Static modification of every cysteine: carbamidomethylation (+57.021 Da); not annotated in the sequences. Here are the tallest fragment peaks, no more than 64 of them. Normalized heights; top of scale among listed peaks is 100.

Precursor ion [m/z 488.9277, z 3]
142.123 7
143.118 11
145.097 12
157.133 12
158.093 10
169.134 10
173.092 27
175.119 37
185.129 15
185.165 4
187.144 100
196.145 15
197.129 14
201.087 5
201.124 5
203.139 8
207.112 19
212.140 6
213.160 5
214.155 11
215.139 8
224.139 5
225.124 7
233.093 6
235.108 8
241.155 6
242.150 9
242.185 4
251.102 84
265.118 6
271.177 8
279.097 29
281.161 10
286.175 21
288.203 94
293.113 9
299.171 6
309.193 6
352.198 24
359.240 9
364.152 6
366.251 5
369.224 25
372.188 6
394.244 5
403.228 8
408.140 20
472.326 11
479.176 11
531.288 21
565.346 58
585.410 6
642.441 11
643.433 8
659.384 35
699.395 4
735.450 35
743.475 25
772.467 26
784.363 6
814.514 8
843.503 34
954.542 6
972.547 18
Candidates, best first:
1. TLDYEALKQDLR: 99%
PTMs: none; Elemental formula: C64H105N17O22; Monoisotopic mass: 1463.7620 Da; Matched intensity: 42%; Cleavages seen: 9 of 11; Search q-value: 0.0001; Protein's organism: Madurella mycetomatis; Measured neutral mass: 1463.761 Da; Residues the ladder does not order: T1-L2, D3-Y4
Annotated peaks:
a(2)+	187.144
y(2)+	288.203
y(1)+	175.119
y(5)+	659.384
y(7)+	843.503
y(6)+	772.467
y(4)+	531.288
internal-DYE	408.140
y(8)+	972.547
b(2)-H2O+	197.129
internal-DYEA	479.176
y(1)-NH3+	158.093
b(2)+	215.139
y(3)+	403.228
y(2)-NH3+	271.177
internal-KQD	372.188
internal-YEA	364.152
y(8)-H2O+	954.542
Probably co-isolated: QLGLPVPPR [z=2] - b(2)+ 242.150, b(3)+ 299.171, y(3)+ 369.224, y(5)+ 565.346, y(7)+ 735.450

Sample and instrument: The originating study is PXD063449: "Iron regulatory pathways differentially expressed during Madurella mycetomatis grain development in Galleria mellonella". The sample analysed here came from Madurella mycetomatis. Madurella mycetomatis grain formation was studied in a Galleria mellonella larval infection model by transcriptomics. The sample: strain: MM55; material: mycelia; treatment: iron limitation; time: 7 days; medium: iron-deplete yeast nitrogen base with glucose and glutamine, pH 6.5; extract: SDS lysate, FASP tryptic digest. Digest: trypsin. The measurements used Q Exactive as the mass spectrometer and HCD for fragmentation.